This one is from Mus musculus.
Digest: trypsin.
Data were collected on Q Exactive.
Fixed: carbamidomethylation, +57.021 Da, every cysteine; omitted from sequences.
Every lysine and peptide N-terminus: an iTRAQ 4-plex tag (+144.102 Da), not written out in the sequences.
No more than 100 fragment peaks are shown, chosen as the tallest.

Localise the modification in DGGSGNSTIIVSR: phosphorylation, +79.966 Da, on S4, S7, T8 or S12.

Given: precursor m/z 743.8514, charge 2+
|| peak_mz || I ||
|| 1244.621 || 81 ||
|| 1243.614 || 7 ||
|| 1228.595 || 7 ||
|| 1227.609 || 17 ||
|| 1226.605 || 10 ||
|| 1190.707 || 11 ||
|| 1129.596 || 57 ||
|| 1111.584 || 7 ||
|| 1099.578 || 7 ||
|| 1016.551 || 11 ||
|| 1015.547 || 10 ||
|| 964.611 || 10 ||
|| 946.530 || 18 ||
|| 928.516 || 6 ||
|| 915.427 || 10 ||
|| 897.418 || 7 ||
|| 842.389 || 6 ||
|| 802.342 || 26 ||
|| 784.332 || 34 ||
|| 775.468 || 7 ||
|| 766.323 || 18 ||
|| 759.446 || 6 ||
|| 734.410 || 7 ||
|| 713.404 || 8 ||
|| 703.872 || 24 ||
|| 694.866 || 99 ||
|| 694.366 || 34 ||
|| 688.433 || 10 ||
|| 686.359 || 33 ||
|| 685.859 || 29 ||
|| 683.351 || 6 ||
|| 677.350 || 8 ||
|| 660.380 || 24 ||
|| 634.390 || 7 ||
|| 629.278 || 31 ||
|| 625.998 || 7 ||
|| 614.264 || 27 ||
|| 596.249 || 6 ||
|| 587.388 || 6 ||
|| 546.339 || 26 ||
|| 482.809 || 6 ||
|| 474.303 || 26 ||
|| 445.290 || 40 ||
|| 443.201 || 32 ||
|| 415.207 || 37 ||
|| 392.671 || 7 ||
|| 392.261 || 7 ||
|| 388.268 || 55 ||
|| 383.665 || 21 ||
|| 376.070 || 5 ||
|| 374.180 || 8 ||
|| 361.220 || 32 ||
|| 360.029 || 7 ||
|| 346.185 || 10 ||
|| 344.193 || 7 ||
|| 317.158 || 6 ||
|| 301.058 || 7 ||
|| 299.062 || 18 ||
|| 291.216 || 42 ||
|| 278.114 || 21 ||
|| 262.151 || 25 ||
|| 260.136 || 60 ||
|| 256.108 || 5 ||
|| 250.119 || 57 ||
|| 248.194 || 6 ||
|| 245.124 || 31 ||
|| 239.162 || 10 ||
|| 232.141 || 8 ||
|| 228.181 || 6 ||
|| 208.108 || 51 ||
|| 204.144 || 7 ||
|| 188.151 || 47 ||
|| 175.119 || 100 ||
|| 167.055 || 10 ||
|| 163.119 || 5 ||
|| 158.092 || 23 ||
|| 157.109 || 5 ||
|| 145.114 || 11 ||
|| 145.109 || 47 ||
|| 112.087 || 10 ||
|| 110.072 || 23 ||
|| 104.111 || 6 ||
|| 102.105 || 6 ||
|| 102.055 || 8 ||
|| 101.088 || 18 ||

Position of the modification: S4. Written out: DGGS[Phospho]GNSTIIVSR. Take y7+ at 775.468 and y9+ at 946.530: this evidence fits S4 and not S7. Evidence: y6+ at 688.433, y7+ at 775.468 and y9+ at 946.530. Fits S4. Does not fit T8. Putting the modification on S4 matches y2+ at 262.151, y3+ at 361.220 and y4+ at 474.303; putting it on S12 does not.

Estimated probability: 99%
Peaks accounted for:
ion	m/z
imm R-NH3	112.09
cleaved tag	145.11
y1-H2O+	157.11
y1-NH3+	158.09
y1+	175.12
a1+	232.14
y2-NH3+	245.12
b1+	260.14
y2+	262.15
b2+	317.16
y3-NH3+	344.19
a3+	346.19
y3+	361.22
b3+	374.18
b4-H3PO4+	443.20
y4+	474.30
y5+	587.39
b6-H3PO4+	614.26
y6+	688.43
parent-H3PO4++	694.87
y7+	775.47
b8-H3PO4+	802.34
b9-H3PO4+	915.43
y9-H2O+	928.52
y9+	946.53
y10-H3PO4+	1015.55
y10-H3PO4+ isotope	1016.55
y12-H3PO4+	1129.60